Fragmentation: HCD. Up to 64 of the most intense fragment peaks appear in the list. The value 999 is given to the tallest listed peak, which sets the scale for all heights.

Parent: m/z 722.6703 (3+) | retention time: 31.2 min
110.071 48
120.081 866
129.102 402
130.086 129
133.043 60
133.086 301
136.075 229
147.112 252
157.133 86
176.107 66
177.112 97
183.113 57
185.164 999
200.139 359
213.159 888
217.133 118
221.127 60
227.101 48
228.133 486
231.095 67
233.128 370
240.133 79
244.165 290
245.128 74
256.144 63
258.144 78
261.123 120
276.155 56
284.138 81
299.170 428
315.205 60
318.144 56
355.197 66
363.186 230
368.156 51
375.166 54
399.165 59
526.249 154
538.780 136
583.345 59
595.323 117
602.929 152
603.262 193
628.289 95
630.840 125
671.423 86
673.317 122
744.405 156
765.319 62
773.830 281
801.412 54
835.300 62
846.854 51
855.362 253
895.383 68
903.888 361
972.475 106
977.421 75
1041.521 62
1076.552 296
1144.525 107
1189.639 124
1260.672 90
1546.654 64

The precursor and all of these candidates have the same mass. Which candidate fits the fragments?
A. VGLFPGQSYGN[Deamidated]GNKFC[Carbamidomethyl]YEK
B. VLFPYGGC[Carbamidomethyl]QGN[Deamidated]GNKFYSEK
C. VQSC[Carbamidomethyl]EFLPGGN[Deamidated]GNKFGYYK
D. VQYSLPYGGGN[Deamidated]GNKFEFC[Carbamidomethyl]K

Answer: B

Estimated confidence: 95%
What each peak is: 185.164 = a2, 213.159 = b2, 120.081 = immonium F, 129.102 = y1-18, 233.128 = PY-28 internal, 903.888 = y16^2, 773.830 = y14^2, 855.362 = y15^2, 147.112 = y1, 363.186 = y3, 136.075 = immonium Y, 603.262 = y16^3 13C, 526.249 = y4, 602.929 = y16^3, 130.086 = y1-17, 673.317 = y5, 261.123 = PY internal, 217.133 = FP-28 internal, 1144.525 = y10, 972.475 = y8, 258.144 = y2-18, 977.421 = y17^2, 245.128 = FP internal, 895.383 = y16-17^2, 1546.654 = y14, 765.319 = y14-17^2, 133.043 = immonium C(cam), 276.155 = y2, 318.144 = PYG internal, 375.166 = PYGG internal, 801.412 = y6, 846.854 = y15-17^2